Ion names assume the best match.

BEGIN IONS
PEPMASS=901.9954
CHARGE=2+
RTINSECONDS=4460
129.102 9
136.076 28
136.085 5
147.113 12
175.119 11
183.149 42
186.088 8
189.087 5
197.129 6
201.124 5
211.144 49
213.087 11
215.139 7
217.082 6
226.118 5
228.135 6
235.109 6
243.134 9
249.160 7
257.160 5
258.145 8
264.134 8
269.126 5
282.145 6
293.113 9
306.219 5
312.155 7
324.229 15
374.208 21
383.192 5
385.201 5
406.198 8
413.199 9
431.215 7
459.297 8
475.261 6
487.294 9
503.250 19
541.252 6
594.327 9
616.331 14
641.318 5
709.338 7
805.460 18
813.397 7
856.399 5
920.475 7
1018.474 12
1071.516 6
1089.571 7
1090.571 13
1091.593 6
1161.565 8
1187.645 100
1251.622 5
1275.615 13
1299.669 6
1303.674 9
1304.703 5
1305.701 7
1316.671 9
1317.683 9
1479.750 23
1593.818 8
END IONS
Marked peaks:
136.076,Y immonium
175.119,y1
183.149,a2
211.144,b2
215.139,internal EI-CO
243.134,internal EI
293.113,internal YE
306.219,b3-H2O
324.229,b3
374.208,internal PIY
383.192,internal PGLD
406.198,internal IYE
459.297,a4
487.294,b4
503.250,internal PIYE
594.327,y11^2
616.331,b5
805.460,y7
920.475,y8
1090.571,y10
1187.645,y11
1299.669,y12-NH3
1316.671,y12
1317.683,y12 iso1
1479.750,y13
Likeliest peptide: LPIYEPGLDEIVFAAR
Reliability: highly likely, 90%
Monoisotopic mass: 1801.9614 Da
Cleavages seen: 8 of 15
Precursor neutral mass: 1801.976 Da

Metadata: Peptides were produced with trypsin as the protease. Fragmentation mode: HCD.